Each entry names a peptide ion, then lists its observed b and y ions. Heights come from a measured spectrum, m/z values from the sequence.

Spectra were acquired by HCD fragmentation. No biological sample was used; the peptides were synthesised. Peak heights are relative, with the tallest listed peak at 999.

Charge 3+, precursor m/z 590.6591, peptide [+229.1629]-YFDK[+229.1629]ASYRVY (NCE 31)
182.081 166 y1
281.150 55 y2
393.234 111 b1
506.797 166 b4 2+
540.302 55 b2
542.316 222 b5 2+
558.324 999 y7 2+
585.832 500 b6 2+
615.838 55 y8 2+
655.329 611 b3
667.363 278 b7 2+
687.346 55 y5
689.372 333 y9 2+
758.383 55 y6

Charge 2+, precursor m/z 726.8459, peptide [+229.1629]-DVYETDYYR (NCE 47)
175.119 729 y1
338.182 100 y2
345.197 999 b1
444.266 440 b2
501.246 370 y3
607.329 220 b3
616.273 30 y4
717.320 30 y5
736.371 160 b4
837.419 20 b5
952.446 120 b6
1009.426 10 y7
1108.495 20 y8

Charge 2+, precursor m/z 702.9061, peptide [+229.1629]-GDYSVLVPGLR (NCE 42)
175.119 999 y1
271.176 120 y5 2+
287.192 140 b1
288.203 70 y2
345.224 40 y3
402.219 879 b2
442.277 749 y4
541.346 140 y5
565.282 230 b3
652.314 799 b4
654.430 110 y6
751.382 789 b5
840.530 70 y8
864.466 490 b6
963.535 100 b7
1003.594 230 y9
1118.620 20 y10

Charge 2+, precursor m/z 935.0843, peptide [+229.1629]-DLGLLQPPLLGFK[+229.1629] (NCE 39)
345.197 400 b1
376.276 290 y1
452.297 20 y6 2+
458.281 200 b2
500.823 150 y7 2+
515.303 470 b3
523.344 130 y2
580.366 420 y3
628.387 719 b4
693.450 200 y4
741.471 609 b5
806.534 70 y5
869.529 699 b6
903.586 240 y6
966.582 20 b7
1000.639 999 y7
1128.698 50 y8
1176.719 10 b9
1241.782 30 y9
1289.803 10 b10
1411.887 10 y11

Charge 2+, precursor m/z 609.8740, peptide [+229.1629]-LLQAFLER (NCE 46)
175.119 999 y1
304.162 100 y2
343.254 619 b1
382.208 50 y6 2+
417.246 70 y3
456.338 490 b2
564.314 70 y4
584.397 839 b3
635.351 110 y5
655.434 679 b4
763.410 70 y6
802.502 170 b5
876.494 130 y7
915.586 20 b6